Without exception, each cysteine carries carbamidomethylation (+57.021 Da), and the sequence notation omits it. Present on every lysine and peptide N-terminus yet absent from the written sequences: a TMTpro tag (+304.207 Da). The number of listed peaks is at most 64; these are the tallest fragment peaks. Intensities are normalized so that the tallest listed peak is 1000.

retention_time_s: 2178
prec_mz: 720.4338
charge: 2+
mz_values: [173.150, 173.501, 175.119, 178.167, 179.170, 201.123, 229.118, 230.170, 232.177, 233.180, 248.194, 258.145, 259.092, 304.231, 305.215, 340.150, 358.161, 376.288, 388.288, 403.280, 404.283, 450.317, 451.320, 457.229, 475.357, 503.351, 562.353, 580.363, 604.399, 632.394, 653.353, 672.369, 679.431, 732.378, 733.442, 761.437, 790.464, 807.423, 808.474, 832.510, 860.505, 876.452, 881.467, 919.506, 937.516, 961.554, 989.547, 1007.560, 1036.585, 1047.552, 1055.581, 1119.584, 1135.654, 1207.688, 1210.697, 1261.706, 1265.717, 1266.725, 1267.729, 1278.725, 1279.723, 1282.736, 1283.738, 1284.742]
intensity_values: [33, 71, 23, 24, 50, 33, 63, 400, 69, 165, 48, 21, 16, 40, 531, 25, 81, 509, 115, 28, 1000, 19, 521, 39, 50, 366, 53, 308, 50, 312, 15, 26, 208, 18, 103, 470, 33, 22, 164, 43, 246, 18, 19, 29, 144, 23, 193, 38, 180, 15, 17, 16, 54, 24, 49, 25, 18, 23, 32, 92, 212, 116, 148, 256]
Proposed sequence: VVEEVEK [99%]
Modifications: only the fixed ones
Intensity explained: 71%
Bonds covered: 6 of 6
Observed mass: 1438.853 Da
Residues the ladder does not order: none
Fragment annotation: 451.320: y1; 580.363: y2; 679.431: y3; 808.474: y4; 937.516: y5; 1036.585: y6; 404.283: b1; 503.351: b2; 632.394: b3; 761.437: b4; 860.505: b5; 989.547: b6; 562.353: y2-H2O; 790.464: y4-H2O; 919.506: y5-H2O; 376.288: a1; 475.357: a2; 604.399: a3; 733.442: a4; 832.510: a5; 961.554: a6; 201.123: int(VE-CO); 229.118: int(VE); 259.092: int(EE); 340.150: int(VEE-H2O); 358.161: int(VEE); 457.229: int(VEEV); 305.215: tag ion

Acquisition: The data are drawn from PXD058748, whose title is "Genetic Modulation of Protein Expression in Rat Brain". Source organism: Rattus norvegicus. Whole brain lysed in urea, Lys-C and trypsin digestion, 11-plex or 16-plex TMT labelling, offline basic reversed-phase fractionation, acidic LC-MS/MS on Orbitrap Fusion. Experimental condition: material: whole brain. The proteins had been digested by trypsin. Data were collected with HCD fragmentation on Orbitrap Fusion.